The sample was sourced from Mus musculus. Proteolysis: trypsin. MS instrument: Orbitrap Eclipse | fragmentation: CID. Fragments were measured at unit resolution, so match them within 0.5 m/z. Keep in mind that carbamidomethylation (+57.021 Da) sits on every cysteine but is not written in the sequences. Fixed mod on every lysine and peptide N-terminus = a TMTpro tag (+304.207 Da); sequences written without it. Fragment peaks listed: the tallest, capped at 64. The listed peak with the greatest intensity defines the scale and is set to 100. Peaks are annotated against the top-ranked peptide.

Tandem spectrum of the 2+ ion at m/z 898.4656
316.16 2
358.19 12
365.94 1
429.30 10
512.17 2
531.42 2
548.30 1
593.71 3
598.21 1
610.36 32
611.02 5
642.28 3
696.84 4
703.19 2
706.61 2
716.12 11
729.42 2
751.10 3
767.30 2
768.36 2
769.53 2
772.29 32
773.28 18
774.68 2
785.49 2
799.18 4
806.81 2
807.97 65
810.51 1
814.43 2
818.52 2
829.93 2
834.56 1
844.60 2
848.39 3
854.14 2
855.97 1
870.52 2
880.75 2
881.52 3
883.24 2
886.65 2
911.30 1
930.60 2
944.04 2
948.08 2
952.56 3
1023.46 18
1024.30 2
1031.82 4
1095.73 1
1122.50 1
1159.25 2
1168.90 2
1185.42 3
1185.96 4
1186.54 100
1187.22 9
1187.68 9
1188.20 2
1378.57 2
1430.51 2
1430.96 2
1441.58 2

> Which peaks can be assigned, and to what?
610.36 [y5+], 881.52 [b5+], 952.56 [b6+], 1023.46 [b7+], 1024.30 [b7+ M+1], 1186.54 [b8+]

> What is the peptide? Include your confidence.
{"LSFDNAAYPFLAY": "high, 99%"}

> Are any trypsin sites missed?
Zero missed sites.

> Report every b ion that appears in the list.
b5, b6, b7 and b8.

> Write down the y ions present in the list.
y5.

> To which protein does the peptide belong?
Transferrin receptor protein 1 (Tfrc, Q62351), residues 538 to 550.